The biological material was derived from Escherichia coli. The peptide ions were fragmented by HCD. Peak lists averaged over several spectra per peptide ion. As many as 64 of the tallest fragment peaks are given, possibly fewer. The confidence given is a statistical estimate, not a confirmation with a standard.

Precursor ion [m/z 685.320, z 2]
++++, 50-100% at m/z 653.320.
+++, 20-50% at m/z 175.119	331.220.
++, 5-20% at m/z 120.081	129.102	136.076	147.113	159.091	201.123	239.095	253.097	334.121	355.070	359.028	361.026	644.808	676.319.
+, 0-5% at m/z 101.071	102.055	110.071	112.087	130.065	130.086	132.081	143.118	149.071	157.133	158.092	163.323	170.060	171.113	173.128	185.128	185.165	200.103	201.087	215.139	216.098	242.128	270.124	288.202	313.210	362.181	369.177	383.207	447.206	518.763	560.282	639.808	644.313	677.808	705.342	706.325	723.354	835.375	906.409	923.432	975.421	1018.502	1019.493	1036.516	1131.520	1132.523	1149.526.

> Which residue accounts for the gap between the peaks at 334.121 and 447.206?
The gap comes to 113.085. The residue that fits is leucine or isoleucine (L/I), residue mass 113.084.

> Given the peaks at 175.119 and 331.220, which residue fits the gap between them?
Observed difference: 156.101. Matching residue: arginine (R). Residue mass: 156.101.

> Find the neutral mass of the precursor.
1368.625 Da; that is (m/z − 1.00728) times 2.

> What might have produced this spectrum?
#1 WM(+15.99)IAEGYGDRR | 98%

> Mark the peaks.
175.119 y1, 331.220 y2, 723.354 y6, 362.181 y6++, 923.432 y8, 1036.516 y9, 518.763 y9++, 334.121 b2, 447.206 b3, 158.092 y1-NH3, 313.210 y2-H2O, 705.342 y6-H2O, 706.325 y6-NH3, 835.375 y7-NH3, 1018.502 y9-H2O, 1019.493 y9-NH3, 270.124 b2-CH4SO, 383.207 b3-CH4SO, 975.421 b9-CH4SO, 1131.520 b10-CH4SO, 653.320 prec-CH4SO++, 676.319 prec-H2O++, 102.055 imm. E, 112.087 imm. R-NH3, 136.076 imm. Y, 159.091 imm. W, 1132.523 b10-CH4SO isotope

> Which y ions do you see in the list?
y1, y2, y6, y8 and y9.

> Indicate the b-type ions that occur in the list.
b2 and b3.

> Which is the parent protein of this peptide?
Aconitate hydratase B (acnB, P36683), residues 629 to 639.